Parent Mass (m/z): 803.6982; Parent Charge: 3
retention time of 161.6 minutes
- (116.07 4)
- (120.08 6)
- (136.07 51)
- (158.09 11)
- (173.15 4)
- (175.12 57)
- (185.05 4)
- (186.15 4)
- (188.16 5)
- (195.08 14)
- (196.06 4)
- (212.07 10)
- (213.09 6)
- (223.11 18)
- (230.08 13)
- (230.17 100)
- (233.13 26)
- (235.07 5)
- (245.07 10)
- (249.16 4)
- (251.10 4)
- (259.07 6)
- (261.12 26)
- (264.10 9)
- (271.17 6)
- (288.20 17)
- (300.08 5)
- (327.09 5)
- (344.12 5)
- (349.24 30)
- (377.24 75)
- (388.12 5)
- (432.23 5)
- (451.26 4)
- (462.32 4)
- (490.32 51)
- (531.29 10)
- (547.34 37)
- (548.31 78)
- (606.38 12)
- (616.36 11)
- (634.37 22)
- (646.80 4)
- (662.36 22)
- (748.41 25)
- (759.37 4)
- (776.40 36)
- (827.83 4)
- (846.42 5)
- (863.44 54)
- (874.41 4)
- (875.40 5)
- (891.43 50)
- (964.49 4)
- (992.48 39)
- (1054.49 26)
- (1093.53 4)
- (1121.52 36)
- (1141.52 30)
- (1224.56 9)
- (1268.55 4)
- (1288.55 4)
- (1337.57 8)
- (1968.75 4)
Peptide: [TMT6plex]-FLGSNDEEM[Oxidation]SYDNNPYIR
Confidence: 99%
Alternative assignments: n/a
Modifications: a TMT 6/10/11-plex tag on the N-terminus and oxidation on M9; Elemental formula: C101[13C]4H154N25[15N]O37S; Precursor error: -2.7 ppm; Backbone bonds with an ion: 17 of 17; Observed mass: 2408.073 Da
Assignments:
175.12	y1
288.20	y2
451.26	y3
548.31	y4
662.36	y5
776.40	y6
891.43	y7
1054.49	y8
1141.52	y9
1288.55	y10
377.24	b1
490.32	b2
547.34	b3
634.37	b4
748.41	b5
863.44	b6
992.48	b7
1121.52	b8
1268.55	b9
158.09	y1-NH3
271.17	y2-NH3
531.29	y4-NH3
759.37	y6-NH3
874.41	y7-NH3
1224.56	y10-CH4SO
616.36	b4-H2O
846.42	b6-NH3
349.24	a1
462.32	a2
606.38	a4
964.49	a7
1093.53	a8
223.11	internal-SY-CO
230.08	internal-ND
233.13	internal-PY-CO
235.07	internal-M[Oxidation]S
245.07	internal-DE
251.10	internal-SY
261.12	internal-PY
344.12	internal-DNN
120.08	imm F
136.07	imm Y
230.17	intact tag

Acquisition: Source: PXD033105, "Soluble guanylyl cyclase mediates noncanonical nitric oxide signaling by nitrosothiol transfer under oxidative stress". The study's record names Mus musculus and Rattus norvegicus. The digesting enzyme was trypsin. Spectra were acquired on Q Exactive HF.